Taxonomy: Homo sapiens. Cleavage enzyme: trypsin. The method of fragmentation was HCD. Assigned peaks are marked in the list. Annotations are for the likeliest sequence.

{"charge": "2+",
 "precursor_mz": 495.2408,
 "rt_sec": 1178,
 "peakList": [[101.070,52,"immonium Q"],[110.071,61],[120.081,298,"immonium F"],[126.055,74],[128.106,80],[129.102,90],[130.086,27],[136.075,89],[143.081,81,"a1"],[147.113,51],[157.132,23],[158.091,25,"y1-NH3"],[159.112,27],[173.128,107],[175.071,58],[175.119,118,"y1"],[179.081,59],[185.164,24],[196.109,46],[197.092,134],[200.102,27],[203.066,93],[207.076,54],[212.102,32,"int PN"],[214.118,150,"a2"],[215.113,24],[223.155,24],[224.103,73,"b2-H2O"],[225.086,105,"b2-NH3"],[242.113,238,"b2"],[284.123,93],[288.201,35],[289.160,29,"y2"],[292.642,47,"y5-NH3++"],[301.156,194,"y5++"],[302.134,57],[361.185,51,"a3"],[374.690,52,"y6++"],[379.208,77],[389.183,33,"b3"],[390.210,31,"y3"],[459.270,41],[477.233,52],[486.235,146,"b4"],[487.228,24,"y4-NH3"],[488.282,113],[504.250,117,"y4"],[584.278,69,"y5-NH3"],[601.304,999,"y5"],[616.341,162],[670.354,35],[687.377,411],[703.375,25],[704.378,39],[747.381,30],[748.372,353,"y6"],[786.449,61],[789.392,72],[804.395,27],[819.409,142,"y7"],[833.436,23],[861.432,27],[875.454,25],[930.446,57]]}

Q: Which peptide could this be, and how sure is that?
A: [Acetyl]-QAFPNTNR
Certainty: near certain